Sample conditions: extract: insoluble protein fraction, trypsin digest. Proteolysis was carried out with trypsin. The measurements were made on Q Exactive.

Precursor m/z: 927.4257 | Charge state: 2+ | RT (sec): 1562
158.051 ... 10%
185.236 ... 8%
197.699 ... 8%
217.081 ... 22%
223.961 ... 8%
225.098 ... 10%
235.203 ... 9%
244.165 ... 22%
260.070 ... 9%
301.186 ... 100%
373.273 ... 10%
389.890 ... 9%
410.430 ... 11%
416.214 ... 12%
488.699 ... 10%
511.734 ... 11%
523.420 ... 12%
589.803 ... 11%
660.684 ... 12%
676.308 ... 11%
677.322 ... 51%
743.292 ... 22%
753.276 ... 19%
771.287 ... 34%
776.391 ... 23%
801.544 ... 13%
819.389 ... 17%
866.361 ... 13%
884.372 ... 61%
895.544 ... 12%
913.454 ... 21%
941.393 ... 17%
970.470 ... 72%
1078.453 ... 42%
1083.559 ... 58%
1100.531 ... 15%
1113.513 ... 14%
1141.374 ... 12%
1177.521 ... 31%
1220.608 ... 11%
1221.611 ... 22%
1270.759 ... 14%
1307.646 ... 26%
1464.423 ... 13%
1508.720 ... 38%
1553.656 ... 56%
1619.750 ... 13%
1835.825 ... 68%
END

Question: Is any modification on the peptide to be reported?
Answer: No modification to report.

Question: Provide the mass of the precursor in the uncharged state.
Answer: 1852.837 Da, calculated as (m/z − 1.00728) × 2.

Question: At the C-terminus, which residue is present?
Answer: The residue is lysine (K).

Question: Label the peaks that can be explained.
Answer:
y2	244.165
y3	301.186
y4	416.214
y6	677.322
y7	776.391
y8	913.454
y9	970.470
y10	1083.559
y11	1220.608
y12	1307.646
y14	1508.720
y15^2+	819.389
b2	217.081
b7	771.287
b8	884.372
b9	941.393
b10	1078.453
b11	1177.521
b14	1553.656
y15-H2O	1619.750
b7-H2O	753.276
b8-H2O	866.361
a7	743.292
int(SH)	225.098

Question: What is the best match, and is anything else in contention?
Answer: SEESNSHLGHVFNDGPK (very strong)

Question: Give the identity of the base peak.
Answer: It is y3 at m/z 301.186: the last 3 residues (GPK), charge 1+.